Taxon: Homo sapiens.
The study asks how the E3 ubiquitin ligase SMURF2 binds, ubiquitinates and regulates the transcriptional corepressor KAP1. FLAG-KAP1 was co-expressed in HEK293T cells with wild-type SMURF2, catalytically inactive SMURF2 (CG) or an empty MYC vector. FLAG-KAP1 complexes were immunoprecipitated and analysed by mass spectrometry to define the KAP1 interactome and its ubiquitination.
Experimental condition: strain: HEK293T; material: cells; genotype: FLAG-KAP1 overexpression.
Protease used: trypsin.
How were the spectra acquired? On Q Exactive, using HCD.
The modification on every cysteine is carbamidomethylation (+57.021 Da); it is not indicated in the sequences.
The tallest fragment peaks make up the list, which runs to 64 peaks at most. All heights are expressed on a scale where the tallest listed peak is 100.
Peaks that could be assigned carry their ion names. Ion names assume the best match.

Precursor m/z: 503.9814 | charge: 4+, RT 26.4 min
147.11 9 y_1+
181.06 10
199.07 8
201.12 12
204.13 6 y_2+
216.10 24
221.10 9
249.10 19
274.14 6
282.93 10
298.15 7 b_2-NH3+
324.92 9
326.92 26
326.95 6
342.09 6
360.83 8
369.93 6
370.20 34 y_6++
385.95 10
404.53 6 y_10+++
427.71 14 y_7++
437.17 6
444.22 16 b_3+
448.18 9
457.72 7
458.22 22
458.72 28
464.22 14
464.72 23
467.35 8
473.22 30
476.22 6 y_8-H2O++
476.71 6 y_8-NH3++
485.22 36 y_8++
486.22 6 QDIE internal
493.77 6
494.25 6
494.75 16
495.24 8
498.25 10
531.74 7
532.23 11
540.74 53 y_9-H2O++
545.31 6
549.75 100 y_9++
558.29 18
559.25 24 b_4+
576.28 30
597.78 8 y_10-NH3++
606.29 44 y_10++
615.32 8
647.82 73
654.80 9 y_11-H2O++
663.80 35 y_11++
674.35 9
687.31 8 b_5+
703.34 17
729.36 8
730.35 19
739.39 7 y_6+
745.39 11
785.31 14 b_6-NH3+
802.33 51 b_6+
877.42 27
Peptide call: KWEDQDIEDDHRNQGK
Reliability: high, 99%
Mods: none
Calculated mass: 2011.8984 Da
Precursor error: -0.9 ppm
Intensity explained: 45%
Cleavages seen: 10 of 15
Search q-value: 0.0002
Protein's organism: Homo sapiens
Measured neutral mass: 2011.896 Da